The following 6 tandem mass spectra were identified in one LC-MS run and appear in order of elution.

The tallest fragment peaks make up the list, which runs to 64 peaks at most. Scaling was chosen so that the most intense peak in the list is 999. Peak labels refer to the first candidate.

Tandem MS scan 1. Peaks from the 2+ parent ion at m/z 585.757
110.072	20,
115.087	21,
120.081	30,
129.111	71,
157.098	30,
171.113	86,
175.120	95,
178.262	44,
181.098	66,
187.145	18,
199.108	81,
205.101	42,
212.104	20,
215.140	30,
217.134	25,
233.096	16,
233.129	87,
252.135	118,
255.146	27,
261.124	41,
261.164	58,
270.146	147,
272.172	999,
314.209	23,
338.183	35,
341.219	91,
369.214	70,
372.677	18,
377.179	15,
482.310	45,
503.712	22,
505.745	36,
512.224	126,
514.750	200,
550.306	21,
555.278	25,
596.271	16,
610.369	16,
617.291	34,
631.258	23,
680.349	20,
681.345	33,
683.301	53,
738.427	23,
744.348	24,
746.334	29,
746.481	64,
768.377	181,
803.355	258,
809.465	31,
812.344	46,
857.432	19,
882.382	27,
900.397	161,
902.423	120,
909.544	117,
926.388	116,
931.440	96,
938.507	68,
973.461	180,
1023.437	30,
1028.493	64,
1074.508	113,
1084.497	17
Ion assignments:
| m/z | ion |
|---|---|
| 175.120 | y1 +R |
| 338.183 | y2 +Y |
| 596.271 | y4 +EE |
| 683.301 | y5 +S |
| 812.344 | y6 +E |
| 926.388 | y7 +N |
| 1023.437 | y8 +P |
| 512.224 | y8^2 |
| 503.712 | y8-NH3^2 |
| 217.134 | a2 |
| 120.081 | F immonium |
Best candidate: FPNESEEYR
Match confidence: 90%
Other candidates: none
Calculated monoisotopic mass: 1169.4989 Da
Share of listed intensity explained: 12%
From protein: Hypothetical conserved protein (RHE_PE00067, Q2K062)
Another precursor seems to contribute: TMEAQQPPIR, 2+, precursor 585.80. Ions: b2 233.096, y4 482.310, y5 610.369, y6 738.427, y7 809.465, y8 938.507

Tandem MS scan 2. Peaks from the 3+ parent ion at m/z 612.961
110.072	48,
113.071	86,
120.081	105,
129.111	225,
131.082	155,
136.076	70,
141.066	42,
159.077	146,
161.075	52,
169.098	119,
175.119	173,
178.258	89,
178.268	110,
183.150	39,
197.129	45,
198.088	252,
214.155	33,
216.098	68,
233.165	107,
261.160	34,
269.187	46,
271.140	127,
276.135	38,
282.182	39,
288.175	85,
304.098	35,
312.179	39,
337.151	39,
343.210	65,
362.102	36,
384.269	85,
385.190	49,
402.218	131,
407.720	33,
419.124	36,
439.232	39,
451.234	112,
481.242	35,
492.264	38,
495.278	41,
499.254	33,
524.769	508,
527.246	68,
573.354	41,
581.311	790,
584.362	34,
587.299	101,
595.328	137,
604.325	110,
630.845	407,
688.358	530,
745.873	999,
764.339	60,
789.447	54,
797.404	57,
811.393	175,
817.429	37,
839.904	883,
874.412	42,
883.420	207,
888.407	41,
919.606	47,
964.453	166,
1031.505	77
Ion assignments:
| m/z | ion |
|---|---|
| 175.119 | y1 +R |
| 343.210 | y3 +PA |
| 407.720 | y8^2 |
| 451.234 | y9^2 +S |
| 524.769 | y10^2 +F |
| 581.311 | y11^2 +I |
| 630.845 | y12^2 +V |
| 688.358 | y13^2 +D |
| 745.873 | y14^2 +D |
| 811.393 | y15^2 +M |
| 839.904 | y16^2 +G |
| 883.420 | y17^2 +S |
| 159.077 | b2 +AS |
| 216.098 | b3 +G |
| 797.404 | y8-NH3 |
| 1031.505 | y10-NH3 |
| 874.412 | y17-H2O^2 |
| 141.066 | b2-H2O |
| 198.088 | b3-H2O |
| 131.082 | a2 |
| 169.098 | internal PA |
| 233.165 | internal IF-CO |
| 261.160 | internal IF |
| 304.098 | internal GMD |
| 362.102 | internal MDD |
| 419.124 | internal GMDD |
| 120.081 | F immonium |
Best candidate: ASGMDDVIFSGSGNRPAR
Match confidence: 99%
Other candidates: none
Calculated monoisotopic mass: 1835.8584 Da
Share of listed intensity explained: 71%
From protein: Chromosome partition protein Smc (smc, Q2KBH5)

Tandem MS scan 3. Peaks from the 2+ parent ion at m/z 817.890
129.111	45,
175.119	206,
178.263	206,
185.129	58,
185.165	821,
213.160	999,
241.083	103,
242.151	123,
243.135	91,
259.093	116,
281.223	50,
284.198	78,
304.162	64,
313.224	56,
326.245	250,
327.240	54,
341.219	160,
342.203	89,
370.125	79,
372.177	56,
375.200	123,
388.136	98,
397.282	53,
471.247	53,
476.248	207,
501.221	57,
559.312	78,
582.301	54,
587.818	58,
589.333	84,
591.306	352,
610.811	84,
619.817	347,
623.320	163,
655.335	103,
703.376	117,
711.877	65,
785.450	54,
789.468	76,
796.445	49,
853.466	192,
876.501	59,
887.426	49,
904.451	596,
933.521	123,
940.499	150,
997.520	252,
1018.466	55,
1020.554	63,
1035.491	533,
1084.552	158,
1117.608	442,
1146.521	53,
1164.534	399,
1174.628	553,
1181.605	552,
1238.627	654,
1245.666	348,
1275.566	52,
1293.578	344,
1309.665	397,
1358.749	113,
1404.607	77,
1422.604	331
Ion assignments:
| m/z | ion |
|---|---|
| 175.119 | y1 +R |
| 304.162 | y2 +E |
| 375.200 | y3 +A |
| 476.248 | y4 +T |
| 589.333 | y5 +L |
| 703.376 | y6 +N |
| 904.451 | y8 +SN |
| 1035.491 | y9 +M |
| 1164.534 | y10 +E |
| 1293.578 | y11 +E |
| 213.160 | b2 +VL |
| 342.203 | b3 +E |
| 471.247 | b4 +E |
| 887.426 | y8-NH3 |
| 1018.466 | y9-NH3 |
| 1146.521 | y10-H2O |
| 1275.566 | y11-H2O |
| 1404.607 | y12-H2O |
| 185.165 | a2 |
| 241.083 | internal EE-H2O |
| 243.135 | internal LE |
| 259.093 | internal EE |
| 370.125 | internal EEE-H2O |
| 372.177 | internal LEE |
| 388.136 | internal EEE |
| 501.221 | internal LEEE |
Best candidate: VLEEEMSNNLTAER
Match confidence: 99%
Other candidates: none
Calculated monoisotopic mass: 1633.7618 Da
Share of listed intensity explained: 44%
From protein: Hypothetical conserved protein (RHE_CH02327, Q2K7S9)

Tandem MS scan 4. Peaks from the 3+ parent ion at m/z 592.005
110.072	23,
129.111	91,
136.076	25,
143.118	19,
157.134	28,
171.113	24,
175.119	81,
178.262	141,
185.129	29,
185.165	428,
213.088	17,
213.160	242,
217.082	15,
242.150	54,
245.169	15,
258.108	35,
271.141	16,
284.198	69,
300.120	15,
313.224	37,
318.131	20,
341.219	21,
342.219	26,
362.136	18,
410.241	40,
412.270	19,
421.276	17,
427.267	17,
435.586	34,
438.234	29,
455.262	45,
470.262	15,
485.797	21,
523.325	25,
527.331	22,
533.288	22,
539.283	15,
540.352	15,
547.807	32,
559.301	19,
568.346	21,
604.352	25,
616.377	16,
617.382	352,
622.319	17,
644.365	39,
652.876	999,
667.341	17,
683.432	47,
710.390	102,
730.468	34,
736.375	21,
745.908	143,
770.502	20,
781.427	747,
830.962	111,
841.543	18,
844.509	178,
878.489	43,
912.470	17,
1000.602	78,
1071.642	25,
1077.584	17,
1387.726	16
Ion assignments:
| m/z | ion |
|---|---|
| 175.119 | y1 +R |
| 527.331 | y5 |
| 683.432 | y6 +R |
| 342.219 | y6^2 |
| 547.807 | y10^2 |
| 604.352 | y11^2 +L |
| 652.876 | y12^2 +P |
| 710.390 | y13^2 +D |
| 745.908 | y14^2 +A |
| 781.427 | y15^2 +A |
| 830.962 | y16^2 +V |
| 213.160 | b2 +IV |
| 284.198 | b3 +A |
| 470.262 | b5 +AD |
| 412.270 | y4-H2O |
| 878.489 | y8-NH3 |
| 1077.584 | y10-NH3 |
| 644.365 | y12-NH3^2 |
| 185.165 | a2 |
| 143.118 | internal VA-CO |
| 157.134 | internal LA-CO |
| 171.113 | internal VA |
| 185.129 | internal LA |
| 213.088 | internal DP |
| 242.150 | internal VAA |
| 258.108 | internal AAD |
| 410.241 | internal PLAQ |
| 622.319 | internal PLAQPD |
Best candidate: IVAADPLAQPDRPALAR
Match confidence: 99%
Other candidates: none
Calculated monoisotopic mass: 1772.9897 Da
Share of listed intensity explained: 70%
From protein: Hypothetical conserved protein (RHE_CH03886, Q2K3F4)

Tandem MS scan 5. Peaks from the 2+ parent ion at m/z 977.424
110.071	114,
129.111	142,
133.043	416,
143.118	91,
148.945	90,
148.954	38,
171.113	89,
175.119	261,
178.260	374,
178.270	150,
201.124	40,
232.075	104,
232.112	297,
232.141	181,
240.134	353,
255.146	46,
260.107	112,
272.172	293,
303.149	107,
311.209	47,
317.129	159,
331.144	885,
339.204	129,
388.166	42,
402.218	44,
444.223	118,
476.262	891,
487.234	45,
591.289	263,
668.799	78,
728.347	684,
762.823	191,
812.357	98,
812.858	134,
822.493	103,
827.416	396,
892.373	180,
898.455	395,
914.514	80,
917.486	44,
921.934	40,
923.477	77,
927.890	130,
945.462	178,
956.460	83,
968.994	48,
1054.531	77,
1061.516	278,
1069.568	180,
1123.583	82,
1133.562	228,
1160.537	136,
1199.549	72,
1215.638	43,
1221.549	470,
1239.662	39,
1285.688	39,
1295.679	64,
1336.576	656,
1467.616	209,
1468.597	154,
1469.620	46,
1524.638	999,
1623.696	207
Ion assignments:
| m/z | ion |
|---|---|
| 175.119 | y1 +R |
| 272.172 | y2 +P |
| 476.262 | y4 +GF |
| 591.289 | y5 +D |
| 728.347 | y6 +H |
| 827.416 | y7 +V |
| 898.455 | y8 +A |
| 1061.516 | y9 +Y |
| 1221.549 | y10 +C(+57.02) |
| 1336.576 | y11 +D |
| 1467.616 | y12 +M |
| 1524.638 | y13 +G |
| 762.823 | y13^2 |
| 1623.696 | y14 +V |
| 812.357 | y14^2 |
| 892.373 | y15^2 +C(+57.02) |
| 927.890 | y16^2 +A |
| 171.113 | b2 +VA |
| 331.144 | b3 +C(+57.02) |
| 487.234 | b5 +VG |
| 255.146 | y2-NH3 |
| 402.218 | y3-NH3 |
| 143.118 | a2 |
| 303.149 | a3 |
| 232.075 | internal AC(+57.02) |
| 232.112 | internal C(+57.02)V-CO |
| 260.107 | internal C(+57.02)V |
| 317.129 | internal C(+57.02)VG |
| 388.166 | internal AC(+57.02)VG |
| 110.071 | H immonium |
| 133.043 | C(cam) immonium |
| 812.858 | y14^2+i |
Best candidate: VAC(+57.02)VGMDC(+57.02)YAVHDGFPR
Match confidence: 99%
Other candidates: none
Calculated monoisotopic mass: 1952.8332 Da
Share of listed intensity explained: 72%
From protein: Hypothetical conserved protein (RHE_PF00105, Q2JZI8)

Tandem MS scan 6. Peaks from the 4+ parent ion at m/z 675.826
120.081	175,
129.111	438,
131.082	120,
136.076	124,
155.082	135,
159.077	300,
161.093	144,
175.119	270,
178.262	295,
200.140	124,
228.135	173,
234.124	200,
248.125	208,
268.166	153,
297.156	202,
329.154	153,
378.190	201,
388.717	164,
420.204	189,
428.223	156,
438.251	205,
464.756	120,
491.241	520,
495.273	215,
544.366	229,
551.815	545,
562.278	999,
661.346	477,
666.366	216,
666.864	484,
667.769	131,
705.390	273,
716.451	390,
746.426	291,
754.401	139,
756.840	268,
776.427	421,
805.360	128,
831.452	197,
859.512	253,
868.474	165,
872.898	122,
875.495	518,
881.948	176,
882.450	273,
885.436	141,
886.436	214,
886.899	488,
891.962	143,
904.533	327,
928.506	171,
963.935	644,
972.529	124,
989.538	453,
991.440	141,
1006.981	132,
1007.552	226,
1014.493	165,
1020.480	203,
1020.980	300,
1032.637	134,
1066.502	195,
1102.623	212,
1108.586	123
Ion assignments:
| m/z | ion |
|---|---|
| 175.119 | y1 +R |
| 420.204 | y3 +MN |
| 491.241 | y4 +A |
| 562.278 | y5 +A |
| 661.346 | y6 +V |
| 831.452 | y8 +GL |
| 928.506 | y9 +P |
| 464.756 | y9^2 |
| 991.440 | b9 |
| 756.840 | b14^2 |
| 805.360 | b15^2 +P |
| 886.899 | b16^2 +Y |
| 963.935 | b18^2 +PG |
| 1020.480 | b19^2 +L |
| 268.166 | internal PGL |
| 120.081 | F immonium |
| 136.076 | Y immonium |
| 1020.980 | b19^2+i |
Best candidate: FVAHYAGNMPGHTEPYPGLVAAMNR
Match confidence: 90%
Other candidates: none
Calculated monoisotopic mass: 2699.2737 Da
Share of listed intensity explained: 34%
From protein: Phosphoglycolate phosphatase (gph2, Q2K7M5)

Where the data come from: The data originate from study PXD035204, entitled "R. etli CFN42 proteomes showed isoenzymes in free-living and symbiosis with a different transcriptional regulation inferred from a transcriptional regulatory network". The sample is from Rhizobium etli CFN 42. Comparative proteomics of Rhizobium etli CFN42 grown free-living for 6 h in ammonium-succinate minimal medium versus bacteroids isolated from Phaseolus vulgaris nodules at 18 days post-inoculation. Protein profiles were used to identify condition-specific isoenzymes and to infer transcriptional regulatory networks for each state. Sample conditions: strain: CFN42; material: free-living cells; setting: free-living culture; time: 6 h growth; medium: minimal medium with ammonium chloride and succinate. Digestion enzyme: trypsin. Mass spectrometer LTQ, fragmentation HCD.